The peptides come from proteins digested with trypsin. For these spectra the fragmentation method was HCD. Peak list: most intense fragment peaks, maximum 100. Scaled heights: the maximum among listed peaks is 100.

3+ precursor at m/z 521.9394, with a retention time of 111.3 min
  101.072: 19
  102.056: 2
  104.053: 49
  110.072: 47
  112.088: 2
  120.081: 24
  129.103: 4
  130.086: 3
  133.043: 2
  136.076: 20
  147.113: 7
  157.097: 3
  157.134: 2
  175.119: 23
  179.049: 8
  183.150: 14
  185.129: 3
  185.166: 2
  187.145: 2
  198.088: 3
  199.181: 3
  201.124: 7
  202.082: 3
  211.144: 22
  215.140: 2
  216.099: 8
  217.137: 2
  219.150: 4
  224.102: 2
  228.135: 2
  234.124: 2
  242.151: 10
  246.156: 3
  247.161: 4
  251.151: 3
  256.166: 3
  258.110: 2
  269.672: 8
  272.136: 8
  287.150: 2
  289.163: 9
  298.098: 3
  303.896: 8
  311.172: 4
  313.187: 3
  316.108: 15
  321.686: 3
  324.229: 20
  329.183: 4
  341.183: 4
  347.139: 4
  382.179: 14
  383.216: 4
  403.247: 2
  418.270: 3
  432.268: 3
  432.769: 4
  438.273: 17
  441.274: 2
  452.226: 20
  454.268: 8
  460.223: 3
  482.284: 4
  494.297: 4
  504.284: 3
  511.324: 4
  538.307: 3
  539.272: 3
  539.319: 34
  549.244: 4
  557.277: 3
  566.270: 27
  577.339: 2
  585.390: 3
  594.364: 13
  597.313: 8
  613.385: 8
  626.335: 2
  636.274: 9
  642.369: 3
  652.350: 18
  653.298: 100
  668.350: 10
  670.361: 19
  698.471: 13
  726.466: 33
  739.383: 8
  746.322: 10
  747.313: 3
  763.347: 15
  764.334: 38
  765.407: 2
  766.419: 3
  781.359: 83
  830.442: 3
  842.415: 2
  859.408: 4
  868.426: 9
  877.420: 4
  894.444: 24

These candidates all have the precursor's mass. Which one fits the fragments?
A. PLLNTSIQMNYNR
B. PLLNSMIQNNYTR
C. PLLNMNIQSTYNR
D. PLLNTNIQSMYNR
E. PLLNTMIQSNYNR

E
Tally of matched b and y ions: 8 for A, 4 for B, 6 for C, 7 for D and 12 for E.

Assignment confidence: 0.99
Ions assigned: 653.298 [y5+] | 781.359 [y6+] | 104.053 [immonium M] | 764.334 [y6-NH3+] | 539.319 [b5+] | 566.270 [y4+] | 894.444 [y7+] | 175.119 [y1+] | 211.144 [b2+] | 136.076 [immonium Y] | 452.226 [y3+] | 324.229 [b3+] | 670.361 [b6+] | 101.072 [immonium Q] | 652.350 [b6-H2O+] | 438.273 [b4+] | 763.347 [y6-H2O+] | 382.179 [y6-H2O++] | 183.150 [a2+] | 242.151 [internal IQ] | 289.163 [y2+] | 636.274 [y5-NH3+] | 272.136 [y2-NH3+] | 216.099 [internal NT] | 877.420 [y7-NH3+] | 347.139 [internal NTM] | 311.172 [internal LNT-H2O] | 549.244 [y4-NH3+] | 329.183 [internal LNT] | 511.324 [a5+] | 202.082 [internal SN] | 766.419 [b7-NH3+] | 198.088 [internal NT-H2O] | 642.369 [a6+] | 460.223 [internal LNTM] | 228.135 [internal LN] | 112.088 [immonium R-NH3]